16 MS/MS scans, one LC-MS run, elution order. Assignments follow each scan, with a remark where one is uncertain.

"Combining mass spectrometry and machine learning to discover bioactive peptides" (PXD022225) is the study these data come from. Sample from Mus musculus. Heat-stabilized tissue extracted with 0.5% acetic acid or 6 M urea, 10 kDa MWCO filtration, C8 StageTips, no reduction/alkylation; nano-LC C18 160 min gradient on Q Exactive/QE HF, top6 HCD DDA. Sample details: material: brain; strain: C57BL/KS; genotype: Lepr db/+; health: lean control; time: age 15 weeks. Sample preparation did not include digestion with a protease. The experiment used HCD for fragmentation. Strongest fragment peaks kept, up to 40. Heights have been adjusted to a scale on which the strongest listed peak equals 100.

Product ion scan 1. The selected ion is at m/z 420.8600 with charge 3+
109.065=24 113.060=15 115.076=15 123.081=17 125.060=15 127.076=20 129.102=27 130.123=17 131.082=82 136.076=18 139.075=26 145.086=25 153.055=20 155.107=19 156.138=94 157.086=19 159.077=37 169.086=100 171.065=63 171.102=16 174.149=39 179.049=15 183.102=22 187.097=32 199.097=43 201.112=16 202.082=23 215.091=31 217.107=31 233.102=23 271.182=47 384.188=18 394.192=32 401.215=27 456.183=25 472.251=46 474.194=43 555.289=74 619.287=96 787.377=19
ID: SANSNPAM[Oxidation]APRE
How sure: fairly high, 90%
Calculated monoisotopic mass: 1259.5564 Da
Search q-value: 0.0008
Measured neutral mass: 1259.558 Da
Residues the ladder does not order: S1-A2, N3-N5, P6-A7, P10-E12
Fragment ions:
- a2, 131.082
- b2, 159.077
- y3++, 201.112
- y3-NH3, 384.188
- y7++, 394.192
- y3, 401.215
- b5-H2O, 456.183
- y4, 472.251
- b5, 474.194
- y5-CH4SO, 555.289
- y5, 619.287
- y7, 787.377

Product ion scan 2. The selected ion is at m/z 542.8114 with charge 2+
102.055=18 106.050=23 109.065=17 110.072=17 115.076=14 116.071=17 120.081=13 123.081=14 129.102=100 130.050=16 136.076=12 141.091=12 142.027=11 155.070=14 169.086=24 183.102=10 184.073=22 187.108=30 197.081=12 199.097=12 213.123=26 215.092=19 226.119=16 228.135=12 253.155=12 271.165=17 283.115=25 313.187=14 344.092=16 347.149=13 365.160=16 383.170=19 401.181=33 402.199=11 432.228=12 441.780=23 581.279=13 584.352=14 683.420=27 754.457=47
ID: SDKAVRPQLA
How sure: fairly high, 90%
Calculated monoisotopic mass: 1083.6037 Da
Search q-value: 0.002
Measured neutral mass: 1083.608 Da
Residues the ladder does not order: S1-D2, R6-A10
Fragment ions:
- y3-H2O, 313.187
- b4, 402.199
- y8++, 441.780
- y5, 584.352
- y6, 683.420
- y7, 754.457

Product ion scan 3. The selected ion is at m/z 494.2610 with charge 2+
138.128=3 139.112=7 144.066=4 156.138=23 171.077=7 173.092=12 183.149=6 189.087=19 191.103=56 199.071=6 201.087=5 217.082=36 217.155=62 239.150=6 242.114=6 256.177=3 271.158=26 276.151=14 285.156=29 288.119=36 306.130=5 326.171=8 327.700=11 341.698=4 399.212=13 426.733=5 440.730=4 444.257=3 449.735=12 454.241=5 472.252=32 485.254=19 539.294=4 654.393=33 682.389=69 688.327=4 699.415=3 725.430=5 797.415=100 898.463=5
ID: VRESPIDTA
How sure: high, 99%
Calculated monoisotopic mass: 986.5033 Da
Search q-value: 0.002
Measured neutral mass: 986.507 Da
Residues the ladder does not order: V1-R2, E3-S4
Fragment ions:
- y2-H2O, 173.092
- internal-ES-CO, 189.087
- y2, 191.103
- internal-ES-H2O, 199.071
- internal-ES, 217.082
- b2-NH3, 239.150
- b2, 256.177
- b5-H2O++, 276.151
- b5++, 285.156
- y3-H2O, 288.119
- y3, 306.130
- internal-PID, 326.171
- b6++, 341.698
- b7++, 399.212
- b8-H2O++, 440.730
- a4, 444.257
- b8++, 449.735
- b4-H2O, 454.241
- b4, 472.252
- prec-H2O++, 485.254
- a6, 654.393
- b6, 682.389
- b7, 797.415
- b8, 898.463

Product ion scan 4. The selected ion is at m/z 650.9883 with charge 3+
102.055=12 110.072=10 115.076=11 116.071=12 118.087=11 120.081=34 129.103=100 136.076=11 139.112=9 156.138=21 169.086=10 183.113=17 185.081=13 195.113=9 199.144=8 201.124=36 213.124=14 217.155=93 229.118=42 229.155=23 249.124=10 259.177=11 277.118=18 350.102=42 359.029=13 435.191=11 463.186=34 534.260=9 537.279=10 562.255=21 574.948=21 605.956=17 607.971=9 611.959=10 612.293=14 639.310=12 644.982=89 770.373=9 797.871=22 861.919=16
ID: EVKGEEKGENQNSKFEV
How sure: low, 60%
Runners-up: something unlisted - low, 40%
Measured neutral mass: 1949.943 Da
Fragment ions:
- a1, 102.055
- y1, 118.087
- immonium F, 120.081
- a2, 201.124
- b2, 229.118
- y15+++, 574.948
- y16+++, 607.971
- prec-H2O+++, 644.982
- b14-H2O++, 770.373
- y14++, 797.871
- y15++, 861.919

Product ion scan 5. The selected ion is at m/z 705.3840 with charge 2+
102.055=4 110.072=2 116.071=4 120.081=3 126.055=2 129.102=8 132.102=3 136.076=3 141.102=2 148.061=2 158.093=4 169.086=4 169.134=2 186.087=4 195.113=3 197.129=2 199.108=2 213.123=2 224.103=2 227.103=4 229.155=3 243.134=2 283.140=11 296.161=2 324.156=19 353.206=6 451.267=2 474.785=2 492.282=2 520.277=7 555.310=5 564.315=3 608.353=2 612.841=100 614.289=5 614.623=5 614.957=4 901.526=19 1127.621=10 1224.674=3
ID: NAPPEPVPPPRAAP
How sure: fairly high, 90%
Calculated monoisotopic mass: 1408.7463 Da
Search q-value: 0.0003
Measured neutral mass: 1408.753 Da
Residues the ladder does not order: N1-A2, P4-E5, P6-V7, P9-A13
Fragment ions:
- immonium E, 102.055
- y1, 116.071
- a2, 158.093
- internal-PV-CO, 169.134
- b2, 186.087
- internal-PP, 195.113
- internal-PV, 197.129
- internal-PE-CO, 199.108
- internal-PE, 227.103
- b3, 283.140
- internal-PPE, 324.156
- y7++, 353.206
- y9++, 451.267
- internal-PPEPV, 520.277
- y11-H2O++, 555.310
- y11++, 564.315
- y6, 608.353
- y12++, 612.841
- y9, 901.526
- y11, 1127.621
- y12, 1224.674

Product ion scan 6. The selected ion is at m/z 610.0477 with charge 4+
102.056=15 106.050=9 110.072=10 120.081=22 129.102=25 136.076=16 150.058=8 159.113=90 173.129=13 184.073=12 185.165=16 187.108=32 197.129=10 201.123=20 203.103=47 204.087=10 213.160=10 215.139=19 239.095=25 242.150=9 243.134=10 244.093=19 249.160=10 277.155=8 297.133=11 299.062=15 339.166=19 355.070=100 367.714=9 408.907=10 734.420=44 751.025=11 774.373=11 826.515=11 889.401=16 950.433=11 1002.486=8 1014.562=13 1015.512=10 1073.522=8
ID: SVLQQHAEADGVEALDSTSHAKSG
How sure: low, 60%
Runners-up: something unlisted - low, 40%
Measured neutral mass: 2436.162 Da
Fragment ions:
- immonium E, 102.056
- immonium H, 110.072
- a2, 159.113
- b2, 187.108
- internal-ADG, 244.093
- y22+++, 751.025
- y8, 774.373
- y9, 889.401
- y10, 1002.486
- y11, 1073.522

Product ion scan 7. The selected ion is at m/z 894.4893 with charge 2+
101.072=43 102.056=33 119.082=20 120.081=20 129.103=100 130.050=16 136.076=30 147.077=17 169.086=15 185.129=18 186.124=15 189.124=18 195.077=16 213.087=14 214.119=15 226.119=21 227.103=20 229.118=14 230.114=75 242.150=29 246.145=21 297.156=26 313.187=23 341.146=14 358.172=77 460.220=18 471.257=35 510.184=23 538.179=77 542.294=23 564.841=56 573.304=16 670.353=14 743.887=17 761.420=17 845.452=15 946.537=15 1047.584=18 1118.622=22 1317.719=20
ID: TQQLAQATGKPAQYIAV
How sure: high, 99%
Calculated monoisotopic mass: 1786.9577 Da
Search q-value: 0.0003
Measured neutral mass: 1786.964 Da
Residues the ladder does not order: T1-Q2, G9-K10, P11-Y14, A16-V17
Fragment ions:
- immonium Q, 101.072
- immonium Y, 136.076
- y2, 189.124
- b2-NH3, 213.087
- b2, 230.114
- internal-PAQ, 297.156
- internal-QLA, 313.187
- b3-NH3, 341.146
- b3, 358.172
- internal-PAQY, 460.220
- b4, 471.257
- b5, 542.294
- internal-PAQYI, 573.304
- b6, 670.353
- b14++, 743.887
- y7, 761.420
- y9, 946.537
- y10, 1047.584
- y11, 1118.622
- y13, 1317.719

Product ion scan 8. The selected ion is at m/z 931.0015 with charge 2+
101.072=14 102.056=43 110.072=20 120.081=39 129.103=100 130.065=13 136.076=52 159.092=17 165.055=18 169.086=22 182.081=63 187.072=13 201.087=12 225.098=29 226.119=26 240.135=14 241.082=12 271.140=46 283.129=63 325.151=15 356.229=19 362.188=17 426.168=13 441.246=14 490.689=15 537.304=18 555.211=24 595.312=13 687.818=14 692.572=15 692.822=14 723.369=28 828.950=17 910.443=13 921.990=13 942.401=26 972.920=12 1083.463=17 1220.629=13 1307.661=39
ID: VGNLGISGTTSKKGDLQW
How sure: fairly high, 90%
Calculated monoisotopic mass: 1859.9741 Da
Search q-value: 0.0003
Measured neutral mass: 1859.988 Da
Residues the ladder does not order: V1-N3, L4-G5, G8-Q17
Fragment ions:
- immonium Q, 101.072
- a2, 129.103
- immonium W, 159.092
- b3, 271.140
- b5, 441.246
- b6-NH3, 537.304
- b17++, 828.950
- prec-H2O++, 921.990
- y11, 1220.629
- y12, 1307.661

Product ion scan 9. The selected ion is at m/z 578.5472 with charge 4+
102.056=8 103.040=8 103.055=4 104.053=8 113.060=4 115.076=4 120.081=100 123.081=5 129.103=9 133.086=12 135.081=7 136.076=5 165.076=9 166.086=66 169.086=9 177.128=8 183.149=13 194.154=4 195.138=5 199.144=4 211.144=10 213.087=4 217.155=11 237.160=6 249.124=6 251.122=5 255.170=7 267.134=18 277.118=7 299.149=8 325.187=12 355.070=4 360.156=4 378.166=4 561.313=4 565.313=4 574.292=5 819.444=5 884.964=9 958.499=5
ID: PLNPKANREKM[Oxidation]TQIMFETF
How sure: fairly high, 85%
Runners-up: something unlisted - very low, 15%
Calculated monoisotopic mass: 2310.1501 Da
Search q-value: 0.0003
Measured neutral mass: 2310.160 Da
Residues the ladder does not order: P1-L2, P4-I14
Fragment ions:
- immonium E, 102.056
- immonium M, 104.053
- immonium F, 120.081
- y1, 166.086
- a2, 183.149
- b2, 211.144
- y2-H2O, 249.124
- y2, 267.134
- internal-FE, 277.118
- b3, 325.187
- y3-H2O, 378.166
- prec-NH3++++, 574.292
- b14++, 819.444
- b15++, 884.964
- b16++, 958.499

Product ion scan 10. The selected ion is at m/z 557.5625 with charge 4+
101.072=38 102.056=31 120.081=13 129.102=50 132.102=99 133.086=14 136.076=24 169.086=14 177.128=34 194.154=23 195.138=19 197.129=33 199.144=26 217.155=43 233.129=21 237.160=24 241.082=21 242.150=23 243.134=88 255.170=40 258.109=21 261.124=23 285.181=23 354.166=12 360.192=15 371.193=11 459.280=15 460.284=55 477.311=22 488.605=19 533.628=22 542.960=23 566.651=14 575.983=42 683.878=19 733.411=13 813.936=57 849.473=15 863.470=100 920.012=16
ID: VKDKAGPHKEIYPYVIQEL
How sure: fairly high, 90%
Calculated monoisotopic mass: 2226.2049 Da
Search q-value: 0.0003
Measured neutral mass: 2226.221 Da
Residues the ladder does not order: V1-Y12, Q17-E18
Fragment ions:
- immonium Q, 101.072
- immonium E, 102.056
- y1, 132.102
- immonium Y, 136.076
- internal-YP-CO, 233.129
- internal-IQ, 242.150
- y2-H2O, 243.134
- internal-QE, 258.109
- internal-YP, 261.124
- internal-PYV, 360.192
- y3-H2O, 371.193
- b13+++, 488.605
- b14+++, 542.960
- b15+++, 575.983
- b12++, 683.878
- b14++, 813.936
- b15++, 863.470
- b16++, 920.012

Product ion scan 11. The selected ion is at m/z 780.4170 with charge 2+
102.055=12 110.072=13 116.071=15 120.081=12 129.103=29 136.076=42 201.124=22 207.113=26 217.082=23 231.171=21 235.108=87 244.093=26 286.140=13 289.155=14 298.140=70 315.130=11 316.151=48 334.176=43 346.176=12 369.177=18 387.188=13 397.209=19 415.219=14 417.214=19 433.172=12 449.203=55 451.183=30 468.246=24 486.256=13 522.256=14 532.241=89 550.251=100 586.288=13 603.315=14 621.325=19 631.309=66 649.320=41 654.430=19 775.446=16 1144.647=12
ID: NEATGGNYVPRAVLV
How sure: fairly high, 90%
Calculated monoisotopic mass: 1558.8104 Da
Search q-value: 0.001
Measured neutral mass: 1558.819 Da
Residues the ladder does not order: N1-E2, G5-V9, P10-V13, L14-V15
Fragment ions:
- immonium E, 102.055
- immonium Y, 136.076
- y2, 231.171
- b2, 244.093
- b3, 315.130
- y6, 654.430
- y11, 1144.647

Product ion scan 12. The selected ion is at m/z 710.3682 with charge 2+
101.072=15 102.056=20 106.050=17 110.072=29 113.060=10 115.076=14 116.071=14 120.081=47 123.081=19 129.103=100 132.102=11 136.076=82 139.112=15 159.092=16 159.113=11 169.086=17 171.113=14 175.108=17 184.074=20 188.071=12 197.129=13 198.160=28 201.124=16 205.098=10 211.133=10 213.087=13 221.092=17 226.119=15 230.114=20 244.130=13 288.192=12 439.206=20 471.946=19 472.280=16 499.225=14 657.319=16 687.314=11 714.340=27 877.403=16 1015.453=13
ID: TQNPM[Oxidation]VTGTSVLGV
How sure: fairly high, 90%
Calculated monoisotopic mass: 1418.7075 Da
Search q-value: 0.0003
Measured neutral mass: 1418.722 Da
Residues the ladder does not order: T1-Q2, N3-V6, T7-V11, G13-V14
Fragment ions:
- immonium Q, 101.072
- y2, 175.108
- b2-NH3, 213.087
- b2, 230.114
- y3, 288.192
- b6, 687.314
- b10-H2O, 1015.453

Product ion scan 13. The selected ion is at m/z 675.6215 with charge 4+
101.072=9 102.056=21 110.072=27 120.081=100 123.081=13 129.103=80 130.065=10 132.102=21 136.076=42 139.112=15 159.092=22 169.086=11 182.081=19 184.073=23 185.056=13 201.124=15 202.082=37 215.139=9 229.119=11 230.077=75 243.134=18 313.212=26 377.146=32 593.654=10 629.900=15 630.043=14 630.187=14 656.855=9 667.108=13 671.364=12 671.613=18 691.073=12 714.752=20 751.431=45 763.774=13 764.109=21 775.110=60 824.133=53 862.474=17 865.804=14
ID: NDFASAVRILEVVKDKAGPHKEIY
How sure: low, 60%
Runners-up: something unlisted - low, 40%
Measured neutral mass: 2698.457 Da
Fragment ions:
- immonium E, 102.056
- immonium H, 110.072
- immonium F, 120.081
- immonium Y, 136.076
- y1, 182.081
- internal-EV-CO, 201.124
- a2, 202.082
- internal-LE-CO, 215.139
- internal-EV, 229.119
- b2, 230.077
- internal-LE, 243.134
- b3, 377.146
- prec-NH3++++, 671.364
- prec-NH3++++ M+1, 671.613
- y20+++, 751.431
- y21+++, 775.110
- y22+++, 824.133
- y23+++, 862.474

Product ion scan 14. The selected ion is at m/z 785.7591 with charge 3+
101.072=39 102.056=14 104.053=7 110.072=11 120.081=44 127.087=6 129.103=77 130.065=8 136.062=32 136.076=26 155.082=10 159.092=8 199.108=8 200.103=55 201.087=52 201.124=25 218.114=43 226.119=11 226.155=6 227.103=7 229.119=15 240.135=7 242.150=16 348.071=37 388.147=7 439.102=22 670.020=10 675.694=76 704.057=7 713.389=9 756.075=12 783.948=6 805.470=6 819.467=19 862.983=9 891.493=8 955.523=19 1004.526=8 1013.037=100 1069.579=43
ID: [Acetyl]-ASATRVIQKLRNWASGQDLQA
How sure: fairly high, 90%
Calculated monoisotopic mass: 2354.2455 Da
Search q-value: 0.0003
Measured neutral mass: 2354.255 Da
Residues the ladder does not order: A1-S2, A3-W13, Q20-A21
Fragment ions:
- immonium Q, 101.072
- immonium W, 159.092
- y2-H2O, 200.103
- b2, 201.087
- y2, 218.114
- internal-SGQD, 388.147
- b13++, 783.948
- b14++, 819.467
- b15++, 862.983
- b16++, 891.493
- b17++, 955.523
- b18-NH3++, 1004.526
- b18++, 1013.037
- b19++, 1069.579

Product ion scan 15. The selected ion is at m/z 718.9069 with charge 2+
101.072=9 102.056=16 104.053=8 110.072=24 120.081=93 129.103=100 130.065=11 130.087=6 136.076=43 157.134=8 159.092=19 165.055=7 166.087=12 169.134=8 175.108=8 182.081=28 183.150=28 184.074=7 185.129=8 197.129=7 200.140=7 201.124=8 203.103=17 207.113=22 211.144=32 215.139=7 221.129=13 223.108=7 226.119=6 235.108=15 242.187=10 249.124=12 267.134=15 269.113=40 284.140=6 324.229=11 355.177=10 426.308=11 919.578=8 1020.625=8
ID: IAKIPNFWVTTF
How sure: fairly high, 90%
Calculated monoisotopic mass: 1435.7864 Da
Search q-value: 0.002
Measured neutral mass: 1435.799 Da
Residues the ladder does not order: I1-A2, K3-I4, P5-T10
Fragment ions:
- immonium F, 120.081
- a2, 157.134
- immonium W, 159.092
- y1, 166.087
- b2, 185.129
- y2-H2O, 249.124
- y2, 267.134
- b4, 426.308

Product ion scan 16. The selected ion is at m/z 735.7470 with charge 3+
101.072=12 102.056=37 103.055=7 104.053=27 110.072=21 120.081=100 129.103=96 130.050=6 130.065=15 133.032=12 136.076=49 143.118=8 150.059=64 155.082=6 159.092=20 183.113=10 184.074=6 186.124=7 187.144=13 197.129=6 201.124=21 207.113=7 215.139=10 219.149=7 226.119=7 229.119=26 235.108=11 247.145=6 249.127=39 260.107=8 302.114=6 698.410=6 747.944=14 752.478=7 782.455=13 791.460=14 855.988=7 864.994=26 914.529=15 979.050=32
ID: [Acetyl]-AGRKLALKTIDWVSFVEVM
How sure: fairly high, 90%
Calculated monoisotopic mass: 2204.2027 Da
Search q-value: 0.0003
Measured neutral mass: 2204.219 Da
Residues the ladder does not order: A1-L7, K8-W12
Fragment ions:
- immonium E, 102.056
- immonium M, 104.053
- immonium F, 120.081
- y1, 150.059
- immonium W, 159.092
- internal-TI-CO, 187.144
- internal-TI-H2O, 197.129
- internal-ID-CO, 201.124
- internal-SF-CO, 207.113
- internal-TI, 215.139
- internal-FV-CO, 219.149
- internal-ID, 229.119
- internal-SF, 235.108
- internal-FV, 247.145
- y2, 249.127
- internal-DW, 302.114
- b12++, 698.410
- b13++, 747.944
- b7, 752.478
- b14-H2O++, 782.455
- b14++, 791.460
- b15-H2O++, 855.988
- b15++, 864.994
- b16++, 914.529
- b17++, 979.050